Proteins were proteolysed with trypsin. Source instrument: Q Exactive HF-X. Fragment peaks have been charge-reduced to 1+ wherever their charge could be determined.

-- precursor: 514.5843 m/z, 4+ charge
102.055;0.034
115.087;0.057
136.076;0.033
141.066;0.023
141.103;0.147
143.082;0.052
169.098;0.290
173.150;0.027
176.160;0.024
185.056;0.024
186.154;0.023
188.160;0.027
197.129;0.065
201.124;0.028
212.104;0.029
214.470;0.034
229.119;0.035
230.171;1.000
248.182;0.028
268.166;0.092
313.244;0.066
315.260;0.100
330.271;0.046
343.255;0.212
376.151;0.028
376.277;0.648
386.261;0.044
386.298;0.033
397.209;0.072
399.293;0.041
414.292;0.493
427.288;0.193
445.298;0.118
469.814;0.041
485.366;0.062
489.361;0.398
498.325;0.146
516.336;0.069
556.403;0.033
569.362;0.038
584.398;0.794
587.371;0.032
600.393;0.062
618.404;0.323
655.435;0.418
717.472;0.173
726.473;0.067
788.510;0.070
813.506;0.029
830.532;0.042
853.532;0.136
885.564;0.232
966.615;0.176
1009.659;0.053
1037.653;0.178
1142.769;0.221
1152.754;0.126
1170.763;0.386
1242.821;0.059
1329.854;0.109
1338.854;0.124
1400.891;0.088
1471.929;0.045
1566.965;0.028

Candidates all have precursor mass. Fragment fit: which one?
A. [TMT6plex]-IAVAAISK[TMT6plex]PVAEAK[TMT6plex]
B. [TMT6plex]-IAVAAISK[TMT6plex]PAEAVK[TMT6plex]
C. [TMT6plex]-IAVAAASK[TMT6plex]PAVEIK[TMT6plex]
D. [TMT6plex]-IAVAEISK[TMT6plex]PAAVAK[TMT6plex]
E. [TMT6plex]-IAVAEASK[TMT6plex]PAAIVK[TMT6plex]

C = [TMT6plex]-IAVAAASK[TMT6plex]PAVEIK[TMT6plex].

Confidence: 0.99
Fragment matches: 230.171 (tag ion) | 584.398 (b(4)) | 376.277 (y(1)) | 414.292 (b(2)) | 655.435 (b(5)) | 489.361 (y(2)) | 1170.763 (b(8)) | 618.404 (y(3)) | 169.098 (int PA) | 885.564 (y(6)) | 1142.769 (a(8)) | 343.255 (b(1)) | 427.288 (int SK[TMT6plex]-H2O) | 717.472 (y(4)) | 141.103 (int PA-CO) | 498.325 (int ASK[TMT6plex]-H2O) | 1152.754 (b(8)-H2O) | 1338.854 (b(10)) | 445.298 (int SK[TMT6plex]) | 1329.854 (y(8)) | 315.260 (a(1)) | 268.166 (int PAV) | 1400.891 (y(9)) | 397.209 (int PAVE) | 788.510 (y(5)) | 516.336 (int ASK[TMT6plex]) | 726.473 (b(6)) | 600.393 (y(3)-H2O) | 485.366 (a(3)) | 1242.821 (y(7)) | 115.087 (int AA-CO) | 143.082 (int AA) | 1471.929 (y(10)) | 229.119 (int VE) | 102.055 (imm E) | 386.298 (a(2)) | 556.403 (a(4)) | 587.371 (int AASK[TMT6plex]) | 813.506 (b(7)) | 201.124 (int VE-CO) | 1566.965 (b(12))